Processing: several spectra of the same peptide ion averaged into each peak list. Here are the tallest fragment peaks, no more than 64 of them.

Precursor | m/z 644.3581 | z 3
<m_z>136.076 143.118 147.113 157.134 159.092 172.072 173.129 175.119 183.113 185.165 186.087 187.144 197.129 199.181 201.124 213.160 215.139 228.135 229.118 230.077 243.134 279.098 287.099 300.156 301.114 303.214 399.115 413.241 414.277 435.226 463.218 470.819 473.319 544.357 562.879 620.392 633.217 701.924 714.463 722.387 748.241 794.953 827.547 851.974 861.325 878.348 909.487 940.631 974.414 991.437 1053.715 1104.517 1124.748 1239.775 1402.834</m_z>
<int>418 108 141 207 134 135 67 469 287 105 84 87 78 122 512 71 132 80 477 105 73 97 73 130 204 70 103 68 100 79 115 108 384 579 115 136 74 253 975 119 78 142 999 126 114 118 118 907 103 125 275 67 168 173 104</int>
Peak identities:
136.076: immonium Y
172.072: int NG
175.119: y1
201.124: a2
228.135: int VAG
229.118: b2
230.077: int DN
279.098: int YD
287.099: int DNG
300.156: int DAI
301.114: int NGE
303.214: y2
413.241: int DAII
414.277: y8^2
463.218: int YDAI
470.819: y9^2
473.319: y4
544.357: y5
562.879: y11^2
620.392: y12^2
701.924: y13^2
714.463: y7
794.953: y15^2
827.547: y8
851.974: y16^2
861.325: b8-NH3
878.348: b8
909.487: y17^2
940.631: y9
974.414: b9-NH3
991.437: b9
1053.715: y10
1104.517: b10
1124.748: y11
1239.775: y12
1402.834: y13
Peptide: LDNGEYDAIILAVAGLKR
How sure: very high, 99%
PTMs: none; Molecular formula: C86H143N23O27; Monoisotopic mass: 1930.0524 Da; Explained intensity: 81%; Bond coverage: 14 of 17; Source protein: Porphobilinogen deaminase (hemC, P06983); Residues: 159-176; Species: Escherichia coli

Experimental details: Material from Escherichia coli was analysed. Dissociation method: HCD.